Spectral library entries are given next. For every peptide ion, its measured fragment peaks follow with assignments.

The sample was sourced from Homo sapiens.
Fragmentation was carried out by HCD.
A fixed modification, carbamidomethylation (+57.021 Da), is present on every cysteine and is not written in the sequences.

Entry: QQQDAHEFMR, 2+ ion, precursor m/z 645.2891
110.072 22 imm H
112.571 24
112.578 10
128.082 48
128.969 7
129.067 18
136.383 9
146.093 12
151.105 8
175.119 55 y1
195.079 11
211.119 17
223.072 12
239.114 88 b2-H2O
240.099 68 b2-NH3
244.093 26 internal QD
306.161 19 y2
368.159 12 b3-NH3
396.166 14
435.167 15
446.659 13
450.257 37
450.321 23
453.226 100 y3
454.236 25
482.199 22 b4-H2O
483.188 26 b4-NH3
522.448 12
530.429 15
582.272 80 y4
627.768 14
719.327 94 y5
790.373 83 y6
905.394 17 y7
906.410 20
1033.450 28 y8
1313.644 17
Match confidence: 99%

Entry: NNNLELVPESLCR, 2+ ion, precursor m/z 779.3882
129.102 4
130.087 3
136.076 4
147.113 5
155.082 4
175.119 9 y1
184.072 5
212.067 10 b2-NH3
212.103 4
228.134 4 internal NL
229.093 34 b2
243.134 4 internal LE
244.165 6
250.118 7
254.151 3
278.114 3
283.177 4
309.082 5
314.135 3 internal PES
318.124 3 y2-NH3
326.109 11 b3-NH3
327.131 3
342.176 4 internal NNL
343.136 26 b3
357.176 4 internal NLE
394.172 5
395.230 3
406.172 6
411.199 4
422.170 3
439.194 4 b4-NH3
448.235 4 y3
456.220 9 b4
481.206 3
494.297 6
523.215 3
534.187 3
535.265 10 y4
540.244 4
551.211 6
568.236 6 b5-NH3
575.827 6
585.262 6 b5
604.322 5
657.357 16
664.298 4
744.334 9 y6-NH3
756.427 4
761.272 3
761.361 100 y6
848.395 5
860.429 29 y7
947.460 7
948.478 3
973.513 34 y8
1046.531 11
1053.596 4
1084.546 4 y9-H2O
1102.556 34 y9
1150.646 12
1152.666 3
1215.640 11 y10
1312.681 3
1329.684 9 y11
Match confidence: 99%

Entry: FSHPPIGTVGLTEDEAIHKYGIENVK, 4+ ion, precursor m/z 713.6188
110.072 12 imm H
120.081 22 imm F
129.102 8 y1-H2O
136.076 13 imm Y
143.118 11
147.113 5 y1
171.113 6
173.128 5
187.144 11
203.103 4
205.097 6
215.139 27
231.098 7
246.181 9 y2
280.129 16
326.207 4
333.181 5
337.151 25
340.164 4
354.156 7 b3-H2O
360.224 4 y3
362.171 4
368.161 19
372.167 14 b3
378.203 28
401.220 4
417.213 10
419.229 8
425.181 7
435.224 42
454.267 5
469.266 6
480.249 4
500.214 100
536.285 7
537.268 4
554.297 43
564.282 34
567.352 5
582.292 61
611.321 7
621.303 19
639.315 12
659.373 6 y6
679.356 9 b6
696.336 24
696.430 7
736.376 9 b7
758.897 4
793.399 5
819.416 32 b8-H2O
822.436 9 y7
822.916 5 y14^2
837.428 32 b8
873.441 11 y15^2
918.483 4 b9-H2O
919.492 4 b9-H2O 13C
936.495 16 b9
950.538 5 y8
958.490 8 y17^2
993.515 39 b10
1087.593 9 y9
1088.592 9 b11-H2O
1106.602 8 b11
Match confidence: 99%

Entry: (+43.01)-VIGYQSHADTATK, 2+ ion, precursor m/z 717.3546
143.081 28 b1
147.112 19 y1
159.076 12
173.092 12 internal TA
175.119 18
185.164 15
201.123 11
215.139 18
225.098 14 internal SH
228.133 11
243.133 23
244.131 6
248.159 26 y2
256.164 32 b2
303.213 17
313.186 56 b3
420.245 24 y4
462.226 14
535.271 15 y5
552.768 10
553.270 12
561.265 15 y10^2
561.765 19 y10^2 13C
565.563 16
565.660 9
581.268 6
589.774 72 y11^2
595.810 7
606.309 29 y6
637.811 11
646.317 99 y12^2
663.843 11
677.320 16
677.831 13
685.838 6
686.331 11
695.851 51
703.337 19
707.855 15
708.339 19
732.891 11
733.393 11
734.872 13
735.372 18
743.369 34 y7
790.390 16
799.398 16
804.419 16
816.431 10
830.399 62 y8
875.454 14
940.450 13 y9-H2O
941.426 29 y9-NH3
958.454 40 y9
989.496 12
1006.490 19
1014.465 12 b9
1071.513 18
1076.527 24
1121.519 17 y10
1142.545 22
1143.542 23
1178.542 100 y11
1291.626 19 y12
Match confidence: 99%